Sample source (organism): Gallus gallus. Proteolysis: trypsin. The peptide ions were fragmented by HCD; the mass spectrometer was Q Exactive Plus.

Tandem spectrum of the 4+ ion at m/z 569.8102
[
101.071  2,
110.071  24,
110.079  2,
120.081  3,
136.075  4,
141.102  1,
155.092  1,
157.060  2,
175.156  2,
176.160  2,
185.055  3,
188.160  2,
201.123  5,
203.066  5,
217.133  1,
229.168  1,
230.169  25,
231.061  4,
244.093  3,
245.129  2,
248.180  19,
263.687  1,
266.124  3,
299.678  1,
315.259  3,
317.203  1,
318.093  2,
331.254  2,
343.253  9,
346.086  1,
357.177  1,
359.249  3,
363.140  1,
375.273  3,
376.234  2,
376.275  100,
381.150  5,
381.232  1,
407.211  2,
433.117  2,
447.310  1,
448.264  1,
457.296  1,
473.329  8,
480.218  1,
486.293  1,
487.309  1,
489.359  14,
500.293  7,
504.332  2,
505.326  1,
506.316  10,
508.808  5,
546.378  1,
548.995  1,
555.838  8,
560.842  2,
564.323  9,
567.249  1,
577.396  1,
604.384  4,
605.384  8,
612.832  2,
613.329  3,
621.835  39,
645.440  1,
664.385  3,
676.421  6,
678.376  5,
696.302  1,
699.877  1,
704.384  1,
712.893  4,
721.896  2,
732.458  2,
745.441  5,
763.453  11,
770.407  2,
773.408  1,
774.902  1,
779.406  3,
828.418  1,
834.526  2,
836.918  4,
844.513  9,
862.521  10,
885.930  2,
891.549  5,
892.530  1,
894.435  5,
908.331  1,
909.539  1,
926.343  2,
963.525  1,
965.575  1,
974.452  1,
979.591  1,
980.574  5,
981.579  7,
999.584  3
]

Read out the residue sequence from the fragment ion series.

With m/z 569.8102 and charge 4+, the precursor has a neutral mass of 2275.212 Da.

y ions, from the C-terminus, starting at water plus a proton (19.018):
y1 376.275: +357.257 = K(+229.16)
y2 489.359: +113.084 = L/I
y3 604.384: +115.025 = D
Last y -> MH+ (whole peptide): 1671.83 = an unresolved gap

Reading the b ions from the N-terminus, with a proton (1.007) as the start:
b1 343.253: +342.246 = L/I with the terminal +229.16
b2 506.316: +163.063 = Y
b3 605.384: +99.068 = V
b4 676.421: +71.037 = A
b5 763.453: +87.032 = S
b6 862.521: +99.068 = V
b7 999.584: +137.063 = H

Across the two ladders, b 999.584 to the complement of y 604.384: 673.26 = an unresolved gap

What the steps support is [TMT6plex]-LYVASVH<gap 673.26>DLK[TMT6plex]; they leave the rest open. Mass does not tell L from I, so L stands for either.

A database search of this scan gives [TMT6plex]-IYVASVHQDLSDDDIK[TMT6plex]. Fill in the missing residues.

673.26 Da is QDLSDD, whose residues add up to 673.255.
The peptide's calculated mass is 2275.210 Da.

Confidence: confident, 99%
Annotated peaks: 101.071 [imm. Q]; 110.071 [imm. H]; 136.075 [imm. Y]; 185.055 [internal-SD-H2O]; 201.123 [internal-LS]; 203.066 [internal-SD]; 230.169 [tag ion]; 231.061 [internal-DD]; 244.093 [internal-QD]; 266.124 [internal-HQ]; 315.259 [a1]; 318.093 [internal-SDD]; 343.253 [b1]; 346.086 [internal-DDD]; 357.177 [internal-QDL]; 359.249 [y1-NH3]; 376.275 [y1]; 381.150 [internal-HQD]; 433.117 [internal-SDDD]; 480.218 [internal-VHQD]; 489.359 [y2]; 500.293 [b7++]; 506.316 [b2]; 564.323 [b8++]; 577.396 [a3]; 604.384 [y3]; 605.384 [b3]; 612.832 [b9-H2O++]; 613.329 [b9-NH3++]; 621.835 [b9++]; 676.421 [b4]; 678.376 [b10++]; 712.893 [b11-H2O++]; 721.896 [b11++]; 745.441 [b5-H2O]; 763.453 [b5]; 770.407 [b12-H2O++]; 779.406 [b12++]; 834.526 [a6]; 836.918 [b13++]; 844.513 [b6-H2O]; 862.521 [b6]; 894.435 [b14++]; 999.584 [b7]